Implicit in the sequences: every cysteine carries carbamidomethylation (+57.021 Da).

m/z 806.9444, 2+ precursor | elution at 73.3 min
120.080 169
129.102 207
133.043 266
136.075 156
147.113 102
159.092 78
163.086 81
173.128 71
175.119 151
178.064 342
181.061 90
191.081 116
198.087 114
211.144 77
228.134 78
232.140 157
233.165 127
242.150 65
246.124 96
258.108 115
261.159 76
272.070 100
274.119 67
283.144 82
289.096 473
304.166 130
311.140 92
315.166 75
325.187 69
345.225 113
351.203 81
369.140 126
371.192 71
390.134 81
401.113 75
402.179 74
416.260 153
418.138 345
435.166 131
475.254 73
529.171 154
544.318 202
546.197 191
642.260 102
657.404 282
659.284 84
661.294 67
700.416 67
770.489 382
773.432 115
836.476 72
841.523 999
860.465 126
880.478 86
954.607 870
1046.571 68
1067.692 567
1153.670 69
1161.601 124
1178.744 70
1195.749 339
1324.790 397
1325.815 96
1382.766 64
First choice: CQEQLLALLQALGR (confidence 0.99)
PTMs: only the fixed ones; Elemental formula: C69H121N21O21S; Calculated monoisotopic mass: 1611.8767 Da; Precursor mass error: -1.5 ppm; Explained intensity: 62%; Bond coverage: 12 of 13; Protein: Neurobeachin-like protein 2 (NBEAL2, Q6ZNJ1); Organism: Homo sapiens; Stretches of unproven order: C1-Q2
Assignments: 133.043 (a1); 175.119 (y1); 232.140 (y2); 242.150 (internal QL); 258.108 (internal QE); 272.070 (b2-NH3); 289.096 (b2); 345.225 (y3); 371.192 (internal EQL); 401.113 (b3-NH3); 416.260 (y4); 418.138 (b3); 529.171 (b4-NH3); 544.318 (y5); 546.197 (b4); 642.260 (b5-NH3); 657.404 (y6); 659.284 (b5); 770.489 (y7); 841.523 (y8); 954.607 (y9); 1067.692 (y10); 1195.749 (y11); 1324.790 (y12)

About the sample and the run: The analysed material came from Homo sapiens. Sample details: clinical group: histologically normal; time: adult; material: monocytes; extract: basic reversed-phase peptide fractionation; method: basic reversed-phase fractionation, LTQ Orbitrap Elite; fraction: 05. Digestion protease: trypsin. Method used for fragmentation: HCD.